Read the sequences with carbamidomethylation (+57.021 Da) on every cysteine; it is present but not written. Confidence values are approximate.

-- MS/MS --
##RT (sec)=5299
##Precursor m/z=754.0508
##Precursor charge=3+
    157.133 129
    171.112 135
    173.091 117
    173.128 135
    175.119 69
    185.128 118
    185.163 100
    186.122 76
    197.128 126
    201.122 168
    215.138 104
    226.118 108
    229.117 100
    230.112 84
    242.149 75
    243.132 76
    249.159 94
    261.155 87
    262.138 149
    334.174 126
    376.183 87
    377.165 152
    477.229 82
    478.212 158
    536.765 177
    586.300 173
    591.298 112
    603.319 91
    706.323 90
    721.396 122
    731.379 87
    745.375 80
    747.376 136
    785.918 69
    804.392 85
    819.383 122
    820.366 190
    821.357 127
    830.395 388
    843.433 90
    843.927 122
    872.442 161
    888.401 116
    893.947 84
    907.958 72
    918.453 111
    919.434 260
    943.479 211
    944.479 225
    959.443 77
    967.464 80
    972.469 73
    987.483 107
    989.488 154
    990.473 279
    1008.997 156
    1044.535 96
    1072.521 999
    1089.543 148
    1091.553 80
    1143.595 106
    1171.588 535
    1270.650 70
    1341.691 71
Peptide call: ALTERGSDIEVVAVNDLTDN(+0.98)K
Match confidence: probable, 95%
Chemical formula: C94H158N26O38 | Theoretical neutral mass: 2259.1230 Da | Observed mass: 2259.131 Da | Residues whose order the peaks leave open: A1-L2, T3-D8, N20-K21
Peak labels:
157.133: a2
171.112: int VA
185.128: b2
197.128: int LT-H2O
201.122: int DI-CO
215.138: int LT
229.117: int DI
243.132: int IE
262.138: y2
377.165: y3
478.212: y4
536.765: b10^2
586.300: b11^2
591.298: y5
706.323: y6
820.366: y7
830.395: b8
919.434: y8
943.479: b9
944.479: b9 13C
972.469: y9-H2O
990.473: y9
1072.521: b10
1089.543: y10
1143.595: a11
1171.588: b11
1270.650: b12
1341.691: b13

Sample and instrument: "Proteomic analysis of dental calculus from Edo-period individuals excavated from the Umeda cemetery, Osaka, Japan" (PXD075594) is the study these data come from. Conditions of this sample: organism: Homo sapiens; material: dental calculus (archaeological). The protease here was trypsin. Instrument used: Q Exactive Plus. Fragmentation used: HCD.